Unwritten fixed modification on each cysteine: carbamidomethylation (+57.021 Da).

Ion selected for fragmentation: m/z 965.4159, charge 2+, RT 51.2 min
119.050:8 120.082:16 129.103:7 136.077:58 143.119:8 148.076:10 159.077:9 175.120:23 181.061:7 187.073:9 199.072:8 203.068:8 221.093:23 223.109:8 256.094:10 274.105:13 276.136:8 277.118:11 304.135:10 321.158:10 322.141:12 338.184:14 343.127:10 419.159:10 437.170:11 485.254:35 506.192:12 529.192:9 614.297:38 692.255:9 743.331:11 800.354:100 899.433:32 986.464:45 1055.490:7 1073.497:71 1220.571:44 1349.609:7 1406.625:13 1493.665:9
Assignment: YGTDSGEFSSVGEEFYR
Posterior probability: 0.99
Alternative assignments: none in contention
Mass error: +5.6 ppm; Cleavages seen: 13 of 16; Taxon: Homo sapiens; Observed mass: 1928.817 Da
Annotated peaks: y9+ = 1073.497, immonium Y = 136.077, y8+ = 986.464, y10+ = 1220.571, y4+ = 614.297, y3+ = 485.254, y7+ = 899.433, y1+ = 175.120, b2+ = 221.093, immonium F = 120.082, y2+ = 338.184, GTD internal = 274.105, y12+ = 1406.625, b3+ = 322.141, b5-H2O+ = 506.192, EF internal = 277.118, b4+ = 437.170, b3-H2O+ = 304.135, b4-H2O+ = 419.159, y2-NH3+ = 321.158, GTD-H2O internal = 256.094, y13+ = 1493.665, GT internal = 159.077, GE internal = 187.073, b7-H2O+ = 692.255, DS internal = 203.068, y9-H2O+ = 1055.490, y11+ = 1349.609

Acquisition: The sample originates from Homo sapiens. Fragmentation method: HCD.